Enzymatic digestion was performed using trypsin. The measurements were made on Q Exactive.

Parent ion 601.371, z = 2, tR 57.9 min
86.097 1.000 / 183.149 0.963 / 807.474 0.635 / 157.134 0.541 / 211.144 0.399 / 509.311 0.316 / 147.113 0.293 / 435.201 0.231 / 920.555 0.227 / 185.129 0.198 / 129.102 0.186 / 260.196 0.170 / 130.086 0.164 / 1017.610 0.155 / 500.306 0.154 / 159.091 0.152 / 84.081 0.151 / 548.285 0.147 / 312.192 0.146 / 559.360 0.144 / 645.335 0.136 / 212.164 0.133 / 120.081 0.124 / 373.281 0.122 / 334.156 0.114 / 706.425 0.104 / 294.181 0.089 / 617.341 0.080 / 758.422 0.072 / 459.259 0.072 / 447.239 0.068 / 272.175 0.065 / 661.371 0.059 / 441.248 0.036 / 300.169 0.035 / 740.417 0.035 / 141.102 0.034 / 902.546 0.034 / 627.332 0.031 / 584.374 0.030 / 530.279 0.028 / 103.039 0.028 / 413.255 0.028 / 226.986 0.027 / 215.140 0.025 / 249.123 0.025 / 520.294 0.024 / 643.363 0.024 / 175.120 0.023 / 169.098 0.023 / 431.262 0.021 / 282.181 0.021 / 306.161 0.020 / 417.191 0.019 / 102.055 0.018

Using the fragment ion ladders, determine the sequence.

A neutral mass of 1200.727 Da follows from the precursor at m/z 601.371 with charge 2+.

Start at 19.018 (water plus a proton) and follow the y series from the C-terminus:
y1 147.113: +128.095 = K
y2 260.196: +113.083 = L/I
y3 373.281: +113.085 = L/I
y4 559.360: +186.079 = W
y5 706.425: +147.065 = F
y6 807.474: +101.049 = T
y7 920.555: +113.081 = L/I
y8 1017.610: +97.055 = P
Mass difference, last y ion to MH+: 184.12 = a gap that may be A + L/I (this step gives no order)

b ladder, starting at 1.007 for a proton, read from the N-terminus:
b2 185.129: +184.122 = a gap that may be A + L/I (this step gives no order)
b3 282.181: +97.052 = P

The steps fix [gap 184.122]PLTFWLLK, where a mass stands for residues that they leave open. I and L are not distinguished.

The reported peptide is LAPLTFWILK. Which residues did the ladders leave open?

Gap 184.122 -> LA (184.121)
Peptide mass: 1200.727 Da (calculated).

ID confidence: 99%
Fragment annotation:
- y1, 147.11
- y2, 260.20
- y3, 373.28
- y4, 559.36
- y5, 706.43
- y6, 807.47
- y7, 920.56
- y8, 1017.61
- y8^2+, 509.31
- b2, 185.13
- b3, 282.18
- y1-18, 129.10
- y1-17, 130.09
- y7-18, 902.55
- y8-18^2+, 500.31
- a2, 157.13
- internal AP-28, 141.10
- internal AP, 169.10
- internal PL-28, 183.15
- internal PL, 211.14
- internal LT, 215.14
- internal TF, 249.12
- internal WI-28, 272.18
- internal PLT-18, 294.18
- internal WI, 300.17
- internal FW-28, 306.16
- internal PLT, 312.19
- internal FW, 334.16
- internal WIL, 413.26
- internal TFW-18, 417.19
- internal TFW, 435.20
- internal FWI, 447.24
- internal PLTF, 459.26
- internal LTFW, 548.29
- internal PLTFW, 645.34
- internal PLTFWI, 758.42
- imm K-17, 84.08
- imm L/I, 86.10
- imm F, 120.08
- imm W, 159.09